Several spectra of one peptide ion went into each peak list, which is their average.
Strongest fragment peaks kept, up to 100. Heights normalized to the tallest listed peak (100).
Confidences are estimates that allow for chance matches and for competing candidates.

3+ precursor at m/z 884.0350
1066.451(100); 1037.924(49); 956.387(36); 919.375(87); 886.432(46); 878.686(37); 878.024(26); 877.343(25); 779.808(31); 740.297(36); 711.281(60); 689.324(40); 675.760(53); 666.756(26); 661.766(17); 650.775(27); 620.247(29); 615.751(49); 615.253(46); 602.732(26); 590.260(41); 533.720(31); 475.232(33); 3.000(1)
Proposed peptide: AGDFWYHEDTQAYFDDVDHYR - probable
Mods: none; Explained intensity: 74%; Backbone bonds with an ion: 9 of 20
Assigned peaks:
y3 475.232
y4 590.260
y5 689.324
y7 919.375
y8 1066.451
y8++ 533.720
y9++ 615.253
y10++ 650.775
b6 740.297
b7 877.343
b11++ 675.760
b12++ 711.281
b10-H2O++ 602.732
b11-H2O++ 666.756
p-H2O+++ 878.024
y9++ isotope 615.751

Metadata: Species: Zea mays. Fragmentation type: CID.